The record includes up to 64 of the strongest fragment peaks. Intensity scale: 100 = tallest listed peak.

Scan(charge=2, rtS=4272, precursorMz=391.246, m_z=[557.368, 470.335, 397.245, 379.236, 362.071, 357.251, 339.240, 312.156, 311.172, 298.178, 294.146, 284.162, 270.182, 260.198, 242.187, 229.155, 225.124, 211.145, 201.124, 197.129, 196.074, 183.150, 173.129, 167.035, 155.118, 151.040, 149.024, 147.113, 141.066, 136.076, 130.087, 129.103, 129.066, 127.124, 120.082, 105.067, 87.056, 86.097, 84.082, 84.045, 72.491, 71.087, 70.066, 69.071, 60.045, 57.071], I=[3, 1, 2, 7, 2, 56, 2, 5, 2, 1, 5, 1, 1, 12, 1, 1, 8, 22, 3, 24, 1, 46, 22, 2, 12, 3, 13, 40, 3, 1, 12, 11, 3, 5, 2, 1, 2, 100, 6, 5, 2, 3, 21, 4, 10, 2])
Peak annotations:
60.045  Imm-S
70.066  Imm-P
84.045  a1
84.082  Imm-K-NH3
86.097  Imm-L/I
129.103  y1-H2O
130.087  y1-NH3
147.113  y1
173.129  internal-LS-CO
183.150  internal-IP-CO
197.129  a2
201.124  internal-LS
211.145  internal-IP
225.124  b2
242.187  y2-H2O
260.198  y2
270.182  y5-H2O(2+)
284.162  a3
294.146  b3-H2O
298.178  internal-SIP
312.156  b3
339.240  y3-H2O
357.251  y3
470.335  y4
557.368  y5
Rank 1: (-17.03)-QLSIPIK (confidence 98%)
Modifications: cyclisation to pyroglutamate on the N-terminus; Molecular formula: C37H64N8O10; Calculated mass: 780.4745 Da; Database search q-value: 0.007; Measured neutral mass: 780.477 Da; Stretches of unproven order: Q1-L2

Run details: Species in the dataset: Candidatus Kuenenia stuttgartensis and Candidatus Brocadia sapporoensis. The sample: material: enrichment culture biomass. Protein cleavage by trypsin. MS2 spectra: HCD, acquired on Q Exactive.